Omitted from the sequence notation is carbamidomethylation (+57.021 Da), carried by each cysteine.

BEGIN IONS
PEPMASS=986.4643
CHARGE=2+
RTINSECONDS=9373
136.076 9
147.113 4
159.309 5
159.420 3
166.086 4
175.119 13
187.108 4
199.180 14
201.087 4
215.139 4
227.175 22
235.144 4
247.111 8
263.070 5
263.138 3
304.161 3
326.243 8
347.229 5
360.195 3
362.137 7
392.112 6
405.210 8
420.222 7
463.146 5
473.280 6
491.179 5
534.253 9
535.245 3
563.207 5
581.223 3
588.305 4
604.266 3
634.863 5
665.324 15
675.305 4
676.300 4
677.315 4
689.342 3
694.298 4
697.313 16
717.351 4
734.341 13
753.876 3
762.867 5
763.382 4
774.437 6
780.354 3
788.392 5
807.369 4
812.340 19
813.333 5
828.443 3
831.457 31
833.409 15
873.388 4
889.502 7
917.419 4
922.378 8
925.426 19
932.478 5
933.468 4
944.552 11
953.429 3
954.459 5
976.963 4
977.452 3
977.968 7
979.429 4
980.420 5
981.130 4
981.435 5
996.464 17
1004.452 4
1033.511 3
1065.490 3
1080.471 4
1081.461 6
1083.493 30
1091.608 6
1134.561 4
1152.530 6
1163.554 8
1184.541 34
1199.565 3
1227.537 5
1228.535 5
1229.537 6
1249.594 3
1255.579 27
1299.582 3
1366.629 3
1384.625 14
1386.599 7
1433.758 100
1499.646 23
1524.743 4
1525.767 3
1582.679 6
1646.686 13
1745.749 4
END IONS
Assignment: LLVM(ox)DEATSALDYETER
Match confidence: high
Mods: oxidation on M4
Elemental formula: C83H134N20O33S
Monoisotopic mass: 1970.9143 Da
Bonds covered: 15 of 16
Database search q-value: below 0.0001
Neutral mass: 1970.914 Da
Order taken from the database: none
Explained peaks:
m/z 175.119: y1
m/z 304.161: y2
m/z 405.210: y3
m/z 534.253: y4
m/z 697.313: y5
m/z 812.340: y6
m/z 925.426: y7
m/z 996.464: y8
m/z 1083.493: y9
m/z 1184.541: y10
m/z 1255.579: y11
m/z 1384.625: y12
m/z 1499.646: y13
m/z 1646.686: y14
m/z 1745.749: y15
m/z 873.388: y15(2+)
m/z 227.175: b2
m/z 326.243: b3
m/z 473.280: b4
m/z 588.305: b5
m/z 717.351: b6
m/z 788.392: b7
m/z 979.429: y8-17
m/z 1065.490: y9-18
m/z 1582.679: y14-64
m/z 199.180: a2
m/z 954.459: p-64(2+)
m/z 977.452: p-18(2+)
m/z 201.087: int EA
m/z 247.111: int VM(ox)
m/z 263.070: int M(ox)D
m/z 360.195: int LVM(ox)
m/z 362.137: int VM(ox)D
m/z 392.112: int M(ox)DE
m/z 463.146: int M(ox)DEA
m/z 491.179: int VM(ox)DE
m/z 136.076: Y immonium

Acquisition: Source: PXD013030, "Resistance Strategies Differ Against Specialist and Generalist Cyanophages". The sample: organism: Synechococcus; treatment: cyanophage infection. Proteolytic enzyme: trypsin. The mass spectrometer used was Q Exactive, with HCD as the fragmentation method.